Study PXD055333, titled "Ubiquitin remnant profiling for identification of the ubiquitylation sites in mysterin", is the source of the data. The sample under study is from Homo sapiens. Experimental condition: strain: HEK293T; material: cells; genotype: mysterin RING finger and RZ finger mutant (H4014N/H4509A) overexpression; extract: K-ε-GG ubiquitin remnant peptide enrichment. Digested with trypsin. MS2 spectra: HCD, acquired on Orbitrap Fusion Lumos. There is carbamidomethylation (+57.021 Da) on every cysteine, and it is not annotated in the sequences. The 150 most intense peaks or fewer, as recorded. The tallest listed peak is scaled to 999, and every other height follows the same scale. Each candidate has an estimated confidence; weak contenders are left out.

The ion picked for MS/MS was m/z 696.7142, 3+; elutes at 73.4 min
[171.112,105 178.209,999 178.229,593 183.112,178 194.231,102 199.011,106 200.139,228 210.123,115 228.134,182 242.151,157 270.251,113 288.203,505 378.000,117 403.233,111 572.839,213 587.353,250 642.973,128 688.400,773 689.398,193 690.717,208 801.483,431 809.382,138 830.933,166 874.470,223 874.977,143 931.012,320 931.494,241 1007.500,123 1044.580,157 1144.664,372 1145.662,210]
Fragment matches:
- a2, 200.139
- b2-H2O, 210.123
- b2, 228.134
- y2, 288.203
- y3, 403.233
- y9^2, 572.839
- y5, 587.353
- y6, 688.400
- y6 M+1, 689.398
- prec-H2O^3, 690.717
- y7, 801.483
- y15^2, 830.933
- y16^2, 874.470
- y16^2 M+1, 874.977
- y17^2, 931.012
- y9, 1144.664
- y9 M+1, 1145.662
Top hit: QVLSGSGESVTK[GG]LTLADLR, very strong
Modified residues: a diglycine remnant of ubiquitin on K12; Precursor error: -0.7 ppm; Bonds covered: 9 of 18; Protein match: Transcription termination factor 2 (TTF2, Q9UNY4); Position in protein: 1139-1157; Measured neutral mass: 2087.121 Da; Stretches of unproven order: Q1-V2, G5-V10, T11-K12, L15-A16, L18-R19